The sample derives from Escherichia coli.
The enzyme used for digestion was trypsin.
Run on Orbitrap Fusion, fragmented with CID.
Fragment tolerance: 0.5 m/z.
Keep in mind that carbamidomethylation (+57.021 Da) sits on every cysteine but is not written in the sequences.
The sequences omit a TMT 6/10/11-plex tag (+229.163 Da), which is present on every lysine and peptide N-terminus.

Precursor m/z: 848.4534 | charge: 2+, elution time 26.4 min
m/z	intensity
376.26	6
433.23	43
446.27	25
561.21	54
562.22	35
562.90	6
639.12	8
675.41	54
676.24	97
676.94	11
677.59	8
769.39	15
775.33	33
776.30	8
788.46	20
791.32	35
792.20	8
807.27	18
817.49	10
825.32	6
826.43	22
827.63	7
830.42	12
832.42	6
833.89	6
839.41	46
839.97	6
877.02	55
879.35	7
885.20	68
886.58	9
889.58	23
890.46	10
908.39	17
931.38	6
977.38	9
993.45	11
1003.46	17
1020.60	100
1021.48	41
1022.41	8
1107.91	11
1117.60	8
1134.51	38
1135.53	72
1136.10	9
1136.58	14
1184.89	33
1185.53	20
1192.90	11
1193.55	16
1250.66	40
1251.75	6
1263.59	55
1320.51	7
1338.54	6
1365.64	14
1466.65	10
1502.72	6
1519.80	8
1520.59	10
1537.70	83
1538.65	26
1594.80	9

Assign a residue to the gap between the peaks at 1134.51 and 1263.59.
Gap of 129.08 observed, consistent with residue mass 129.04 for glutamate (E).

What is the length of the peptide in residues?
11 amino acid residues.

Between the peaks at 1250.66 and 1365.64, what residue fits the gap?
They sit 114.98 apart, and that matches aspartate (D) (residue mass 115.03).

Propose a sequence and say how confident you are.
TDDDMTIIEGK
Confidence: 0.99

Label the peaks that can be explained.
376.26	y1
433.23	y2
446.27	b2
561.21	b3
675.41	y4
676.24	b4
788.46	y5
807.27	b5
839.41	p-H2O++
889.58	y6
890.46	y6 13C
908.39	b6
993.45	a7
1003.46	b7-H2O
1020.60	y7
1117.60	y8-H2O
1134.51	b8
1135.53	y8
1250.66	y9
1251.75	y9 13C
1263.59	b9
1320.51	b10
1365.64	y10

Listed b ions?
b2, b3, b4, b5, b6, b8, b9 and b10.